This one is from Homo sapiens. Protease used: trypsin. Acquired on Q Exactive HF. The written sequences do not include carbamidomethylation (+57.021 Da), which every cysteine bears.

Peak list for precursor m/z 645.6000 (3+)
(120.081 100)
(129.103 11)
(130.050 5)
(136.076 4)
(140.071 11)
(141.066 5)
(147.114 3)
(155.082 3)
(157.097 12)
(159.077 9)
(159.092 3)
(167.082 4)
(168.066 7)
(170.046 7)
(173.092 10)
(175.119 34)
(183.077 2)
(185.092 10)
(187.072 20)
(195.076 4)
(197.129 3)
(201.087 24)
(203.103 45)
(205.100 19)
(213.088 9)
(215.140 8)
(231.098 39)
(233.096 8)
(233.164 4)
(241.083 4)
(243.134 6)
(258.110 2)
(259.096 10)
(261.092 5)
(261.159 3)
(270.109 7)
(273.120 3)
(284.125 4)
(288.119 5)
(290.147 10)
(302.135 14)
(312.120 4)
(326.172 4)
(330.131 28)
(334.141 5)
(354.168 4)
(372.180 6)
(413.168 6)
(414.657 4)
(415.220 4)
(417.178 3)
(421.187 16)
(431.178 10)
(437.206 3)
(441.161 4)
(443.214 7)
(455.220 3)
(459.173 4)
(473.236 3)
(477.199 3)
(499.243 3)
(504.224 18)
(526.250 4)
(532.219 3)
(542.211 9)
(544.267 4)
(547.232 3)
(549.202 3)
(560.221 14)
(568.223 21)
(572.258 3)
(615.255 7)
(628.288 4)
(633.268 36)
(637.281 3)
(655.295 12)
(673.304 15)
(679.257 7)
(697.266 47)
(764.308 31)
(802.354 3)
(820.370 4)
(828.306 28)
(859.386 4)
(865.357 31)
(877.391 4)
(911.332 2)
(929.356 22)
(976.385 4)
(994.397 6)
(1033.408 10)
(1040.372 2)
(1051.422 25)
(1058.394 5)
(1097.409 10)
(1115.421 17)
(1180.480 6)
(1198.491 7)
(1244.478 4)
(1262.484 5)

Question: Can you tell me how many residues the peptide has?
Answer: The peptide has 16 residues.

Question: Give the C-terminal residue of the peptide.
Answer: Residue: arginine (R).

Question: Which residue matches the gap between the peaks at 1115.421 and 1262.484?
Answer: The gap is 147.063, which matches phenylalanine (F), residue mass 147.068.

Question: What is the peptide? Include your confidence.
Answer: {"TEAEELFGETMEM(ox)MDR": "good"}

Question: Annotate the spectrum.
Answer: 175.119 = y1, 290.147 = y2, 421.187 = y3, 568.223 = y4, 697.266 = y5, 828.306 = y6, 414.657 = y6²⁺, 929.356 = y7, 1058.394 = y8, 1115.421 = y9, 1262.484 = y10, 231.098 = b2, 302.135 = b3, 431.178 = b4, 560.221 = b5, 673.304 = b6, 820.370 = b7, 877.391 = b8, 273.120 = y2-NH3, 504.224 = y4-CH4SO, 633.268 = y5-CH4SO, 679.257 = y5-H2O, 764.308 = y6-CH4SO, 865.357 = y7-CH4SO, 994.397 = y8-CH4SO, 1051.422 = y9-CH4SO, 1097.409 = y9-H2O, 1198.491 = y10-CH4SO, 1244.478 = y10-H2O, 213.088 = b2-H2O, 284.125 = b3-H2O, 413.168 = b4-H2O, 542.211 = b5-H2O, 655.295 = b6-H2O, 859.386 = b8-H2O, 203.103 = a2, 159.077 = int GE-CO, 173.092 = int EA-CO, 183.077 = int EA-H2O, 187.072 = int GE, 201.087 = int EA, 205.100 = int TM-CO, 215.140 = int EL-CO, 233.096 = int TM, 233.164 = int LF-CO, 243.134 = int EL, 261.092 = int ME, 261.159 = int LF, 270.109 = int GET-H2O, 288.119 = int GET, 312.120 = int EAE-H2O, 330.131 = int EAE, 334.141 = int FGE, 354.168 = int EEL-H2O, 372.180 = int EEL, 443.214 = int AEEL, 459.173 = int EAEE, 120.081 = immonium F

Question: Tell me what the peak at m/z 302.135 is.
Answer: The ion at m/z 302.135 is b3, corresponding to the first 3 residues (TEA), charge 1+.

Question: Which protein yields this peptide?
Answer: Laminin subunit beta-3 (LAMB3, Q13751), residues 1110 to 1125.